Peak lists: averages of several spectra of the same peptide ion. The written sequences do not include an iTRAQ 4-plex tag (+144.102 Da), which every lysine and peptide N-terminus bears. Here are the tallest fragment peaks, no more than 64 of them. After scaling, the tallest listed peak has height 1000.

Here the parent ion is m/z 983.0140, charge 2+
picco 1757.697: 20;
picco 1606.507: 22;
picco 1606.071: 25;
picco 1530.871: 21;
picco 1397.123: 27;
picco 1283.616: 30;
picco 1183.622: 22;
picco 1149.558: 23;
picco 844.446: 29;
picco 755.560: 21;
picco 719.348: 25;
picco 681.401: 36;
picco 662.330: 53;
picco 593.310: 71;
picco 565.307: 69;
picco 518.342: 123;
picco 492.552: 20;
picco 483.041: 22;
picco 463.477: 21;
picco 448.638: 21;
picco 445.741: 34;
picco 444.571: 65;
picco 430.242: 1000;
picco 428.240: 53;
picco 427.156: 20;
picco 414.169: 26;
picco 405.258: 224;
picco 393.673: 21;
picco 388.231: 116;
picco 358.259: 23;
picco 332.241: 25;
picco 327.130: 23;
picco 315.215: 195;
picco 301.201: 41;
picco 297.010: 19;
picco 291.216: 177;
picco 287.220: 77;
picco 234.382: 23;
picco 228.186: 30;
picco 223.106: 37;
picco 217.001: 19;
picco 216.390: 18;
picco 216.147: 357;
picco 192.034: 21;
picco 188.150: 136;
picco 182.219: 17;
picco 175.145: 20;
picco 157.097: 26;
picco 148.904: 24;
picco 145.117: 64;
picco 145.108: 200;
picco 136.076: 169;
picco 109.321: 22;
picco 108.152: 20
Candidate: AVDYSGPSLSYYINK
Chance of being right: 0.99
Alternatives: -
Chemical formula: C85[13C]6H137N19[15N]2O27
Calculated mass: 1964.0135 Da
Intensity explained: 76%
Backbone bonds with an ion: 8 of 14
Protein's organism: Arabidopsis thaliana
Residues the ladder does not order: S5-Y11
Fragment ions: 430.242: b3, 216.147: b1, 405.258: y2, 145.108: intact tag, 315.215: b2, 291.216: y1, 136.076: imm. Y, 188.150: a1, 518.342: y3, 388.231: y2-NH3, 287.220: a2, 593.310: b4, 565.307: a4, 662.330: b5-H2O, 681.401: y4, 414.169: internal SYY, 719.348: b6-H2O, 327.130: internal YY

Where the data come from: The sample analysed here came from Arabidopsis thaliana. Fragmentation | HCD.